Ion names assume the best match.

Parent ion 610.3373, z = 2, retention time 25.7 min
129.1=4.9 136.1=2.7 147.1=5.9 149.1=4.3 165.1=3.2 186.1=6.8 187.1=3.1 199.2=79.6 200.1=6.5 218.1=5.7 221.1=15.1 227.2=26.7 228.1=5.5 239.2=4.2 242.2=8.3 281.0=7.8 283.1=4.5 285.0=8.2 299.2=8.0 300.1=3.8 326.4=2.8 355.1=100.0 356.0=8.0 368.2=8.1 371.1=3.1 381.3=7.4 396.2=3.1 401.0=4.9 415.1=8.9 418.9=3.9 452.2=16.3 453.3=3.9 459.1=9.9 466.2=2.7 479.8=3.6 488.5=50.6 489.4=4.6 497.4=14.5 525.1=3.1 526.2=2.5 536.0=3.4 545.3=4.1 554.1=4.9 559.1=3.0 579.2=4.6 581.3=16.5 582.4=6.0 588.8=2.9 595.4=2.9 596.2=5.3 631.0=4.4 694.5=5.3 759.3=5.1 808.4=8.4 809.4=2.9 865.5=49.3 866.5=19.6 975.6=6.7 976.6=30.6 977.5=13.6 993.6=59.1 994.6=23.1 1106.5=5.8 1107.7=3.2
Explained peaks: 147.1: y1 +K | 218.1: y2 +A | 381.3: y3 +Y | 452.2: y4 +A | 581.3: y5 +E | 694.5: y6 +I | 808.4: y7 +N | 865.5: y8 +G | 993.6: y9 +Q | 497.4: y9²⁺ | 1106.5: y10 +I | 227.2: b2 +II | 355.1: b3 +Q | 129.1: y1-H2O | 975.6: y9-H2O | 488.5: y9-H2O²⁺ | 199.2: a2 | 136.1: imm(Y) | 356.0: b3+i | 453.3: y4+i | 582.4: y5+i | 809.4: y7+i | 866.5: y8+i | 994.6: y9+i | 1107.7: y10+i
Peptide: IIQGNIEAYAK
Estimated probability: 99%
Next best: none close
Modified residues: none
Chemical formula: C55H90N14O17
Backbone bonds with an ion: 10 of 10
Protein: Extracellular solute-binding protein family 1 (Ccel_1252, B8I0N3)
Order not fixed by the main ion series: none

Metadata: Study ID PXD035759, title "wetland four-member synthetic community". The sample: organism: Ruminiclostridium cellulolyticum + Desulfovibrio vulgaris + Methanospirillum hungatei + Methanosaeta concilii; strain: H10 + Hildenborough + JF-1 + GP6; material: cells (quad-culture cell pellet); medium: modified VM medium with 10 g/L cellulose. Proteolysis was carried out with trypsin. Measured on LTQ Orbitrap Elite (HCD). Fragment masses are of low resolution, good to about 0.5 m/z.